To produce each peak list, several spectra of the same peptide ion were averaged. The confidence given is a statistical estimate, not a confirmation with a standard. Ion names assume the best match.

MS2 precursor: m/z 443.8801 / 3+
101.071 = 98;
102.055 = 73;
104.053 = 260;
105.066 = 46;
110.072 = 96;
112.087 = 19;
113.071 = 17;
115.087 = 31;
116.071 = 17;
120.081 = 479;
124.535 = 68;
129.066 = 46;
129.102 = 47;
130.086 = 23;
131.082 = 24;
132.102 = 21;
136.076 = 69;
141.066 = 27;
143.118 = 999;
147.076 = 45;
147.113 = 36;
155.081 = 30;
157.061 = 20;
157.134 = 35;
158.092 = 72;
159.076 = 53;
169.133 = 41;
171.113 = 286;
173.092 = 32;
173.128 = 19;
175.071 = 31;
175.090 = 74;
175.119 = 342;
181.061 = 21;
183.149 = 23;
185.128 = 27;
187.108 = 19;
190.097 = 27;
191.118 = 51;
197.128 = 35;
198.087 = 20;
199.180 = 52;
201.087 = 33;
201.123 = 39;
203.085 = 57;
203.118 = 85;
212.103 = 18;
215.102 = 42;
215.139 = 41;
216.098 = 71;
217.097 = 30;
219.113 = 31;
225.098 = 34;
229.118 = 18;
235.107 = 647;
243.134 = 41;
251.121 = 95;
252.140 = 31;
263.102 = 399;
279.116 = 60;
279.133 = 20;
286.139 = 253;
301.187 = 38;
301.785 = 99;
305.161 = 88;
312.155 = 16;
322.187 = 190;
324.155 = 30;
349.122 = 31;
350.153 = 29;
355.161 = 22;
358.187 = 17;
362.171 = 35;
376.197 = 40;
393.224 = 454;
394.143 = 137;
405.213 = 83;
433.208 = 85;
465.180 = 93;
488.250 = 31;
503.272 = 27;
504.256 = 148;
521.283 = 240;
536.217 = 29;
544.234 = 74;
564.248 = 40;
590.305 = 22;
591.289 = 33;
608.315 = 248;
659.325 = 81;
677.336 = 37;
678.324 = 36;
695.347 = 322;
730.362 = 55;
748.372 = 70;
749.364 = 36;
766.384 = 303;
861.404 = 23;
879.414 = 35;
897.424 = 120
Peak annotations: a2 = 143.12, int DF-CO = 235.11, immonium F = 120.08, y3 = 393.22, int DF = 263.10, y1 = 175.12, y6 = 695.35, y7 = 766.38, b2 = 171.11, immonium M = 104.05, b3 = 286.14, y5 = 608.32, y4 = 521.28, y2 = 322.19, y4-NH3 = 504.26, int DFM = 394.14, y8 = 897.42, immonium Q = 101.07, int FM-CO = 251.12, int DFMA = 465.18, y2-NH3 = 305.16, b4 = 433.21, a4 = 405.21, int MA-CO = 175.09, y1-NH3 = 158.09, int SQ = 216.10, y7-H2O = 748.37, int FM = 279.12, int MA = 203.09, int AS = 159.08, int AF-CO = 191.12, int SS-CO = 147.08, int VD = 215.10, b5 = 564.25, y3-NH3 = 376.20, y6-H2O = 677.34, y6-NH3 = 678.32, y7-NH3 = 749.36, y8-H2O = 879.41, int VDF = 362.17, y5-NH3 = 591.29, int AF = 219.11, int SS = 175.07, int FMA = 350.15, int AS-H2O = 141.07, y4-H2O = 503.27, int AS-CO = 131.08, y5-H2O = 590.31, int SS-H2O = 157.06, int SQ-H2O = 198.09, immonium R-NH3 = 112.09, int VD-CO = 187.11
Top candidate: AVDFMASSQAFR (prob. 99%)
Molecular formula: C58H88N16O18S
Calculated monoisotopic mass: 1328.6183 Da
Matched intensity: 80%
Backbone bonds with an ion: 10 of 11
From protein: Uncharacterized protein YibT (yibT, Q2M7R5)
Location: 15-26

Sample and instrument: Biological source: Escherichia coli. Fragmentation was done with HCD.